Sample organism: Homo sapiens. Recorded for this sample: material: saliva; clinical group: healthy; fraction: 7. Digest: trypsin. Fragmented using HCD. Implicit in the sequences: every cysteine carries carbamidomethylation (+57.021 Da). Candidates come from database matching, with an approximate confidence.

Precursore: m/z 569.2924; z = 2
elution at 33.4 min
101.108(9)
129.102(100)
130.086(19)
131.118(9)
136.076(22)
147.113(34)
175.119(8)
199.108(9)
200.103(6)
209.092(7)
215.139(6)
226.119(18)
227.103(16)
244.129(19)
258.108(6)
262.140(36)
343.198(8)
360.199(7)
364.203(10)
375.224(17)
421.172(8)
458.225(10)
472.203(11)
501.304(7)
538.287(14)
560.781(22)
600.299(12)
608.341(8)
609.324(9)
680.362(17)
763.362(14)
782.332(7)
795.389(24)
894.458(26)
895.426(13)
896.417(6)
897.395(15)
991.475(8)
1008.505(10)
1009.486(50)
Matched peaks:
* 101.108 = a1
* 129.102 = y1-H2O
* 130.086 = y1-NH3
* 136.076 = imm Y
* 147.113 = y1
* 226.119 = b2-H2O
* 227.103 = b2-NH3
* 244.129 = b2
* 258.108 = int DAA
* 262.140 = y2
* 343.198 = b3
* 375.224 = y3
* 421.172 = int DAAY
* 458.225 = b4
* 538.287 = y4
* 560.781 = parent-NH3++
* 600.299 = b6
* 609.324 = y5
* 680.362 = y6
* 763.362 = b7
* 795.389 = y7
* 894.458 = y8
* 991.475 = b9
* 1009.486 = y9
Putative peptide: KDVDAAYLN(+0.98)K
Confidence in the match: very strong
Elemental formula: C50H80N12O18 | Theoretical neutral mass: 1136.5714 Da | Precursor mass error: -1.0 ppm | Explained intensity: 79% | Bonds covered: 9 of 9 | Protein match: Keratin, type II cytoskeletal 4 (KRT4, P19013) | Taxon: Homo sapiens | Observed mass: 1136.570 Da | Order not shown by the fragments: none